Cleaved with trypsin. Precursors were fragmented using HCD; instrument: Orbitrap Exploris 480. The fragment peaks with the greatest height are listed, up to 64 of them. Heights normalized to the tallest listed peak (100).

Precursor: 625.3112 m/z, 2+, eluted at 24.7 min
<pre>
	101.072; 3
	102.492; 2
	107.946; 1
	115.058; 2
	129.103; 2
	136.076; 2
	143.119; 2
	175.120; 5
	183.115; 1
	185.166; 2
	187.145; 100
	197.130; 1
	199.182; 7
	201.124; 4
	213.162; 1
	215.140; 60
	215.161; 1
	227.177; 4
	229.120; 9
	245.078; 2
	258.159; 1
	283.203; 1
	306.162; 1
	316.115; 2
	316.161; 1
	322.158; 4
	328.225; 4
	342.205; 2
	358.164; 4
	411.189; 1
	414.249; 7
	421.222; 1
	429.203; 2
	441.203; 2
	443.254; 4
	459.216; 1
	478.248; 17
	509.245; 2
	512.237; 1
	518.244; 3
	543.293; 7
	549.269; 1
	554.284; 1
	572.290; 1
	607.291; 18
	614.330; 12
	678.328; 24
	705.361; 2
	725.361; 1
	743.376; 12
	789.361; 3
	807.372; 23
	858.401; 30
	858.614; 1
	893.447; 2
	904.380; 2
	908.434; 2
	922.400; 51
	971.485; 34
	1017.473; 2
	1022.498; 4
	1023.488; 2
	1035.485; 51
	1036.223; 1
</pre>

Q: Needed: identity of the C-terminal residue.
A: Arginine, i.e. R.

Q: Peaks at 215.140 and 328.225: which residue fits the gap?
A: Gap of 113.085 observed, consistent with residue mass 113.084 for leucine or isoleucine (L/I).

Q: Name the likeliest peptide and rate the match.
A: TLLDEAEGVM(ox)R - 99%

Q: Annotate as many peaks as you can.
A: 175.120 = y1 | 187.145 = a2 | 197.130 = b2-18 | 199.182 = int(LL-28) | 201.124 = int(LD-28) | 215.140 = b2 | 227.177 = int(LL) | 229.120 = int(LD) | 245.078 = int(DE) | 258.159 = y2-64 | 316.115 = int(DEA) | 322.158 = y2 | 328.225 = b3 | 342.205 = int(LLD) | 358.164 = int(LDE) | 414.249 = y4-64 | 421.222 = y3 | 429.203 = int(LDEA) | 443.254 = b4 | 478.248 = y4 | 509.245 = y9-18(2+) | 518.244 = y9(2+) | 543.293 = y5-64 | 554.284 = b5-18 | 607.291 = y5 | 614.330 = y6-64 | 678.328 = y6 | 743.376 = y7-64 | 789.361 = y7-18 | 807.372 = y7 | 858.401 = y8-64 | 922.400 = y8 | 971.485 = y9-64 | 1017.473 = y9-18 | 1035.485 = y9

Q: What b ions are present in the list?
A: b2, b3 and b4.

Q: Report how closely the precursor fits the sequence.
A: m/z calculated: 625.3083. Resulting error: +4.7 ppm.

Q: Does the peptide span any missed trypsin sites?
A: No.